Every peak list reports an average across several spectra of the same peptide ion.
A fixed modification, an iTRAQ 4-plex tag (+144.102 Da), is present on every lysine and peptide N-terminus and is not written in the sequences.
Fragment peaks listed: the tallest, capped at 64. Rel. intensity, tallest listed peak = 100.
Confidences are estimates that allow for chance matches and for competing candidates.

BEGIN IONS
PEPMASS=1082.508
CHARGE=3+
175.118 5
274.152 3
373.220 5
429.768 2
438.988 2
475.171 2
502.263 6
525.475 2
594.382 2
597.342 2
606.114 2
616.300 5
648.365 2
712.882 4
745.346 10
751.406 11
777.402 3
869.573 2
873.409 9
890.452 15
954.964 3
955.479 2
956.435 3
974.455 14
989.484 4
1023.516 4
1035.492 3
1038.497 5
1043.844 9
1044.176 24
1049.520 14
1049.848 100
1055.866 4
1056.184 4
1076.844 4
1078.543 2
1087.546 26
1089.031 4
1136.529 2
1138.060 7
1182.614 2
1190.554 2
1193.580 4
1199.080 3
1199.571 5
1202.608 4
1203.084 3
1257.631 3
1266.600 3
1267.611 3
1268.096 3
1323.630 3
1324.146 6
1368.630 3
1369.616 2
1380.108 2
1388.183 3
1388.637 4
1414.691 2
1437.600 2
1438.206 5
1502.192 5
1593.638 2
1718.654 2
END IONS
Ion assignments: {"y1+": 175.118, "b1+": 274.152, "b2+": 373.220, "b3+": 502.263, "y5+": 597.342, "b4+": 616.300, "y11++": 648.365, "y12++": 712.882, "b5+": 745.346, "y7+": 751.406, "y13++": 777.402, "b6+": 873.409, "y15++": 890.452, "y16++": 954.964, "y16++ isotope": 955.479, "b7-H2O+": 956.435, "b7+": 974.455, "y17-H3PO4++": 989.484, "y10+": 1023.516, "precursor-H3PO4+++": 1049.848, "precursor-NH3+++": 1076.844, "y19-H3PO4++": 1087.546, "y19++": 1136.529, "y20-H3PO4++": 1138.060, "b19-H3PO4++": 1199.080, "b19-H3PO4++ isotope": 1199.571, "y22-H3PO4++": 1266.600, "y23-H3PO4++": 1323.630, "y23-H3PO4++ isotope": 1324.146, "b11-H3PO4+": 1368.630, "b11-H3PO4+ isotope": 1369.616, "y24-H3PO4++": 1388.183}
Ranked matches:
1) EVENEQTPVS(+79.97)EPEEEKGSQPGPPVER - 99%
Modifications: phosphorylation on S10 | Elemental formula: C128[13C]6H214N35[15N]2O54P | Calculated monoisotopic mass: 3244.5016 Da | Share of listed intensity explained: 69% | Bonds covered: 16 of 25

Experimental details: organism=Mus musculus. Precursor fragmentation: HCD.